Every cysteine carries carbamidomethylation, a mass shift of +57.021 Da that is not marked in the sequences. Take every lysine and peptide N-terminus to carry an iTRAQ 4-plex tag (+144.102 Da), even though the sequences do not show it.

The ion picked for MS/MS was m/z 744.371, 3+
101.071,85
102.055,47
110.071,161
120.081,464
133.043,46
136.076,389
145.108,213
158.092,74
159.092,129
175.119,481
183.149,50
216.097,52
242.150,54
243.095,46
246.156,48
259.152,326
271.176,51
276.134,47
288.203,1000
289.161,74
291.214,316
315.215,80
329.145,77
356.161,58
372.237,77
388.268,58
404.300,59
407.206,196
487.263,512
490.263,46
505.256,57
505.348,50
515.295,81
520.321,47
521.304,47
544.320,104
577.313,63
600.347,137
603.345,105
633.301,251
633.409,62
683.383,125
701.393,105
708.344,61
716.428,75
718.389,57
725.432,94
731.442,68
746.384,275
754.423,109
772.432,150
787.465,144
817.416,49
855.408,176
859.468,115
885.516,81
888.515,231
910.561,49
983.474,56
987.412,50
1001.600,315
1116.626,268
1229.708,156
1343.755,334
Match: FDPELLFNQQFQYQNR (confidence 99%)
Modified residues: only the fixed ones; Elemental formula: C100[13C]3H147N26[15N]O29; Monoisotopic mass: 2230.0929 Da; Intensity explained: 32%; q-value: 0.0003; Protein match: Prostaglandin G/H synthase 2 (Ptgs2, Q05769); Residues: 347-362; Species: Mus musculus
Annotated peaks: 175.119 [y1], 289.161 [y2], 708.344 [y5], 855.408 [y6], 983.474 [y7], 407.206 [b2], 633.301 [b4], 746.384 [b5], 859.468 [b6], 158.092 [y1-NH3], 718.389 [a5], 101.071 [immonium Q], 102.055 [immonium E], 120.081 [immonium F], 136.076 [immonium Y], 145.108 [intact tag]

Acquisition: Sample origin: Mus musculus. Protease for the digest: trypsin. Instrument used: Q Exactive.